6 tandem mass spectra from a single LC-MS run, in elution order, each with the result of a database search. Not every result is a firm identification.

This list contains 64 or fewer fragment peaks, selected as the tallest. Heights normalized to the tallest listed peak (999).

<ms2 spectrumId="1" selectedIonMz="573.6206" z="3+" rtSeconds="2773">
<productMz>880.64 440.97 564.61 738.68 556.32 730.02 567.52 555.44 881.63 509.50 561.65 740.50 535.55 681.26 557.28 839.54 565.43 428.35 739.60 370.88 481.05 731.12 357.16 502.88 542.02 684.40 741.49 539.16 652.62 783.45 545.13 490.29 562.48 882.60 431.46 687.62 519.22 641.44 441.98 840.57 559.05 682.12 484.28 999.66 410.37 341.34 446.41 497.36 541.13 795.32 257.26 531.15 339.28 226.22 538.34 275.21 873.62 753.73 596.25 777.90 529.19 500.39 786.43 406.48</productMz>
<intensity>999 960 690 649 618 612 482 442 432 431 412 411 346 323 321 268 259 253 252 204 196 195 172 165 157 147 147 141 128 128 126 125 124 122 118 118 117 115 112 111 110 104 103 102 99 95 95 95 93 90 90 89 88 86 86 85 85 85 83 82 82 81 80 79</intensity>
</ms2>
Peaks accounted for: y4 at 555.44 | y5 at 684.40 | y6 at 783.45 | y7 at 880.64 | y7^2 at 440.97 | y8^2 at 490.29 | y11^2 at 652.62 | y12^2 at 681.26 | y13^2 at 738.68 | y14^3 at 535.55 | b5^2 at 257.26 | b6 at 641.44 | b7 at 740.50 | b7^2 at 370.88 | b8 at 839.54 | y4-NH3 at 538.34 | b2-H2O at 226.22 | b3-H2O at 341.34 | b10-H2O^2 at 509.50 | b7 13C at 741.49 | b8 13C at 840.57 | y7 13C at 881.63
ID: DKDGPQVVPVEGH[Carbamidomethyl]ER (40%) or DKDGPQVVPVEGHE[Carbamidomethyl]R (30%)
The fragments leave the site open.
Precursor neutral mass: 1717.840 Da

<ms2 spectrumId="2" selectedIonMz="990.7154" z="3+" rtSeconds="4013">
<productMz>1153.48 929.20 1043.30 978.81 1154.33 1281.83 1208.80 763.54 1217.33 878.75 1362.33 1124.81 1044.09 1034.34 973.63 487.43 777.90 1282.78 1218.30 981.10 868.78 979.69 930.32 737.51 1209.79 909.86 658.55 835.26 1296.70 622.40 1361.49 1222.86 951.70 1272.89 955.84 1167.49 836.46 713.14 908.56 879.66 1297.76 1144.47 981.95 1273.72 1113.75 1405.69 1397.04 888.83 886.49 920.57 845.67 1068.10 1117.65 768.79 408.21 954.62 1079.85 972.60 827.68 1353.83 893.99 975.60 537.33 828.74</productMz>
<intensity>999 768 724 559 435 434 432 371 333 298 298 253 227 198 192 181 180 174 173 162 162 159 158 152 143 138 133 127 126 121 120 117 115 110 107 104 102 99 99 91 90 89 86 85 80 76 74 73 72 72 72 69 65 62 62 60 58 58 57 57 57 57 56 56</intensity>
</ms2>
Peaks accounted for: y5 at 622.40 | y6 at 737.51 | y12^2 at 713.14 | y13^2 at 777.90 | y14^2 at 835.26 | y15^2 at 878.75 | y16^2 at 929.20 | y17^2 at 978.81 | y18^2 at 1043.30 | y19^2 at 1124.81 | y20^2 at 1153.48 | y21^2 at 1217.33 | y22^2 at 1281.83 | y23^2 at 1362.33 | y23^3 at 908.56 | y24^2 at 1405.69 | b3 at 408.21 | b4 at 537.33 | b18^2 at 1068.10 | b19^2 at 1117.65 | y13-H2O^2 at 768.79 | y16-H2O^2 at 920.57 | y20-H2O^2 at 1144.47
ID: C[Carbamidomethyl]SC[Carbamidomethyl]EQGYEVTSDEKGC[Carbamidomethyl]Q[Deamidated]DVDEC[Carbamidomethyl]ASR (90%)
Molecular formula: C113H176N34O52S4
Theoretical neutral mass: 2969.1056 Da
Intensity explained: 52%
Protein match: Latent-transforming growth factor beta-binding protein 2 (LTBP2, Q14767)
Precursor neutral mass: 2969.124 Da

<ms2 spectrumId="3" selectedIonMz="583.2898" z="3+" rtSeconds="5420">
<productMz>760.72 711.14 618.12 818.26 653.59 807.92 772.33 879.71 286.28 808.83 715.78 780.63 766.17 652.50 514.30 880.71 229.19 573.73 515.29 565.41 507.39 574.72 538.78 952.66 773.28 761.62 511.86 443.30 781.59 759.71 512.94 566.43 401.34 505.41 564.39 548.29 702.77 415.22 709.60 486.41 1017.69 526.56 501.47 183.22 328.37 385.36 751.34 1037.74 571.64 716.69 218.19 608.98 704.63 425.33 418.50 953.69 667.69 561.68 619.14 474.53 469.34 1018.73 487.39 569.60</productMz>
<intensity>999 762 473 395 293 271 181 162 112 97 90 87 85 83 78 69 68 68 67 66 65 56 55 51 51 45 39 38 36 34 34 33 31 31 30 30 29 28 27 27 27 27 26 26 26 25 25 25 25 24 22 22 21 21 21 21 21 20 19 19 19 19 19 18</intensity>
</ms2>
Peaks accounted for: y2 at 218.19 | y9^2 at 511.86 | y11^2 at 618.12 | y12^2 at 653.59 | y13^2 at 711.14 | y14^2 at 760.72 | y15^2 at 818.26 | b2 at 229.19 | b3 at 328.37 | b4 at 443.30 | b5 at 514.30 | b14^2 at 766.17
ID: IDVDAPDIDIHGPD[Carbamidomethyl]AK (25%) or IDVDAPDIDIH[Carbamidomethyl]GPDAK (25%) or IDVDAPDID[Carbamidomethyl]IHGPDAK (20%)
The fragments leave the site open.
Precursor neutral mass: 1746.848 Da

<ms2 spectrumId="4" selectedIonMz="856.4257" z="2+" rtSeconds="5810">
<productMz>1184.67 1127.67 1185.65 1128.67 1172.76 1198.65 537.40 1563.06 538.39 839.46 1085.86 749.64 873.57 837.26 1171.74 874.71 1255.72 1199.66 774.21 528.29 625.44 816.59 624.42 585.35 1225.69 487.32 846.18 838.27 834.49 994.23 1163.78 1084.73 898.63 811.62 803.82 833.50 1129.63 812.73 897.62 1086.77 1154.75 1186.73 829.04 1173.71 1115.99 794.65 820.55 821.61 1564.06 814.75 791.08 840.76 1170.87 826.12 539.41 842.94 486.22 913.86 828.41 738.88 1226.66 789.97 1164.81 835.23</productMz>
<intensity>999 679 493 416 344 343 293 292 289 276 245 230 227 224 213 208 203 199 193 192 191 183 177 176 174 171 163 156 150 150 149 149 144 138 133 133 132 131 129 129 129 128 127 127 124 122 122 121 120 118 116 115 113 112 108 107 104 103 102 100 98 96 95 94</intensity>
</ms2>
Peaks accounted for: y5 at 487.32 | y8 at 873.57 | y11 at 1184.67 | y12 at 1255.72 | y14^2 at 749.64 | b5 at 528.29 | b6 at 625.44 | b8 at 839.46 | b11 at 1225.69 | y11 13C at 1185.65 | b11 13C at 1226.66
ID: VDIEAPDVSLE[Carbamidomethyl]GPEGK (25%) or VDIEAPDVSLEGPE[Carbamidomethyl]GK (5%)
The fragments leave the site open.
Precursor neutral mass: 1710.837 Da

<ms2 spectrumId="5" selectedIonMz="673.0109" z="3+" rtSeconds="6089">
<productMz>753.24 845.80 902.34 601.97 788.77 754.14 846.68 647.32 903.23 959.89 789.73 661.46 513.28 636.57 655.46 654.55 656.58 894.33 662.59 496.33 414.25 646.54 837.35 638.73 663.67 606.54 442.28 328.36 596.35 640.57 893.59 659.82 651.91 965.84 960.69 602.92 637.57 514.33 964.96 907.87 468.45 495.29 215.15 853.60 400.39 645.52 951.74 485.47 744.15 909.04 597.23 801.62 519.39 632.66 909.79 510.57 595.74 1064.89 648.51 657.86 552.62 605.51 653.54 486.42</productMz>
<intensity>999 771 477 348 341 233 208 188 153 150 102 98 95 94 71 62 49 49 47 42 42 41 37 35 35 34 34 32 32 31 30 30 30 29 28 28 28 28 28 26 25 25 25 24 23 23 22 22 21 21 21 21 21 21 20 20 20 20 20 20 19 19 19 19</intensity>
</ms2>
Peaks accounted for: none made
ID: no peptide assigned
Precursor neutral mass: 2016.011 Da

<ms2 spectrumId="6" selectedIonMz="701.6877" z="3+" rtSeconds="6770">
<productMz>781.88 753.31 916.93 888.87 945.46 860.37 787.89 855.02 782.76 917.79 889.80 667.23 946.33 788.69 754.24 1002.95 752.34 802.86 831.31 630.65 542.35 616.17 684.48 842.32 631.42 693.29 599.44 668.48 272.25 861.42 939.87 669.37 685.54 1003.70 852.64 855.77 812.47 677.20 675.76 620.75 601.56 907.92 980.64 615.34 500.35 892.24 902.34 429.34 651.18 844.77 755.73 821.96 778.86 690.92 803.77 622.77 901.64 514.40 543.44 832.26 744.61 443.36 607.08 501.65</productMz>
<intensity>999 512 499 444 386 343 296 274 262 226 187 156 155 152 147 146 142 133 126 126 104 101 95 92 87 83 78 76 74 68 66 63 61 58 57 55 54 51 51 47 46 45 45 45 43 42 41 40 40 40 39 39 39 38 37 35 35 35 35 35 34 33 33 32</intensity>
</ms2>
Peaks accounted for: y8 at 980.64 | y13^2 at 753.31 | y14^2 at 802.86 | y15^2 at 860.37 | y16^2 at 916.93 | y17^2 at 1002.95 | b2 at 272.25 | b4 at 500.35 | b5 at 599.44
ID: VD[Carbamidomethyl]IDVPDVNVQGPDWHLK (10%) or VDIDVPD[Carbamidomethyl]VNVQGPDWHLK (5%) or VDIDVPDVNVQGPDWH[Carbamidomethyl]LK (5%) or VDID[Carbamidomethyl]VPDVNVQGPDWHLK (5%)
The fragments leave the site open.
Precursor neutral mass: 2102.041 Da

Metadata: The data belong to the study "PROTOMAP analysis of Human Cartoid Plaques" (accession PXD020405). Biological source: Homo sapiens. Sample conditions: material: carotid atherosclerotic plaque tissue; clinical group: carotid atherosclerosis; method: SDS-PAGE in-gel tryptic digest, label-free LC-MS/MS; fraction: gel band 1. The proteins were cleaved with trypsin. Precursors were fragmented using CID. Expect fragment mass errors of up to 0.5 m/z.